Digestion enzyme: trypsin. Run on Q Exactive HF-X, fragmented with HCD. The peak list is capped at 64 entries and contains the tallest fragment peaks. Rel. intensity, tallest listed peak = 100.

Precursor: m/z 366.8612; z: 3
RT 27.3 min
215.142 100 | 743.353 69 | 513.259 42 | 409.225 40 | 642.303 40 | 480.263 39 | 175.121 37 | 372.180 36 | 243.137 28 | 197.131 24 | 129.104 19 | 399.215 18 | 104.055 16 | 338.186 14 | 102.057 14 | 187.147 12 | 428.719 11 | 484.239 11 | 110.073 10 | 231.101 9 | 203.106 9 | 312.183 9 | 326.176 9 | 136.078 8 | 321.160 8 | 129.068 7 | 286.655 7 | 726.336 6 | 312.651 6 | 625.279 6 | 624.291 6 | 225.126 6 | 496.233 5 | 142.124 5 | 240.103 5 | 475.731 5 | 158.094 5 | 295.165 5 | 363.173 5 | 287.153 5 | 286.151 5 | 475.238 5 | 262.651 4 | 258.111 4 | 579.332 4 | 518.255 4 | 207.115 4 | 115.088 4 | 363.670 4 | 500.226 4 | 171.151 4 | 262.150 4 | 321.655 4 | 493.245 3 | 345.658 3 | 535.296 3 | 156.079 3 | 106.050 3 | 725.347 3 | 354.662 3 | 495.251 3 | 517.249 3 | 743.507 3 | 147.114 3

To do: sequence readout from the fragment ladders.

Converting the precursor at m/z 366.8612 (3+) to neutral mass gives 1097.562 Da.

The y series goes from the C-terminus, and its starting value is water plus a proton (19.018):
y1 175.121: +156.103 = R
y2 312.183: +137.062 = H
y3 399.215: +87.032 = S
y4 513.259: +114.044 = N
y5 642.303: +129.044 = E
y6 743.353: +101.050 = T
What remains between the final y ion and the whole peptide (MH+)? 355.22 = an unassigned stretch

Reading, N- to C-terminus: [gap 355.22]TENSHR (unresolved stretches are given as masses).

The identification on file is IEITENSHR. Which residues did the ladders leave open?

355.22: IEI, 355.211 by calculation
Calculated mass 1097.547 Da; observed 1097.562 Da.

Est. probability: 0.99
Ions assigned: 102.057: imm. E, 110.073: imm. H, 158.094: y1-NH3, 175.121: y1, 203.106: internal TE-CO, 215.142: a2, 225.126: b2-H2O, 231.101: internal TE, 243.137: b2, 286.151: y7^3+, 312.183: y2, 312.651: y5-H2O^2+, 321.655: y5^2+, 363.173: y6-H2O^2+, 363.670: y6-NH3^2+, 372.180: y6^2+, 399.215: y3, 428.719: y7^2+, 484.239: y8-H2O^2+, 493.245: y8^2+, 495.251: y4-H2O, 496.233: y4-NH3, 513.259: y4, 624.291: y5-H2O, 625.279: y5-NH3, 642.303: y5, 725.347: y6-H2O, 743.353: y6
Another precursor seems to contribute: MKEQVAAYR, charge 3, m/z 365.86; its peaks: 338.186: y2, 409.225: y3, 480.263: y4, 517.249: b4, 579.332: y5